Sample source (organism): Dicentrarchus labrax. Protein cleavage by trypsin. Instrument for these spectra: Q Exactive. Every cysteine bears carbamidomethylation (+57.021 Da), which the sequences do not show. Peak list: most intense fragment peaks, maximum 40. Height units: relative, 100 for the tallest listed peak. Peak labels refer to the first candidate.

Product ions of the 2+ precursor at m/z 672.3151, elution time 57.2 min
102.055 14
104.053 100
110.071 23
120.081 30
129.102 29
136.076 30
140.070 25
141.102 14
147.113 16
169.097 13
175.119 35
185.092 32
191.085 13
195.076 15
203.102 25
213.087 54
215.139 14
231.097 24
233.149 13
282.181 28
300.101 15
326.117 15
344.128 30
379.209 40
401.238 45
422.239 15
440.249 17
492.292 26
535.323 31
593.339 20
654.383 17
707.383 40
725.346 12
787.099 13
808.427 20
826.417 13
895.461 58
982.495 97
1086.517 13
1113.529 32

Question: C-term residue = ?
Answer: R, arginine.

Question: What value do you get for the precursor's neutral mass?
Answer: Using (m/z − 1.00728) × 2, the mass is 1342.616 Da.

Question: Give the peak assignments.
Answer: 175.119: y1, 379.209: y3, 492.292: y4, 593.339: y5, 707.383: y6, 808.427: y7, 895.461: y8, 982.495: y9, 1113.529: y10, 231.097: b2, 213.087: b2-18, 344.128: b3-18, 102.055: a1, 203.102: a2, 215.139: int. TL, 104.053: imm(M), 120.081: imm(F)

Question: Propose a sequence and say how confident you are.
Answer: ETMSSTNTLGFR (confident)

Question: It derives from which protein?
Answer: Kinase (itpka, A0A8P4GF08), residues 290 to 301.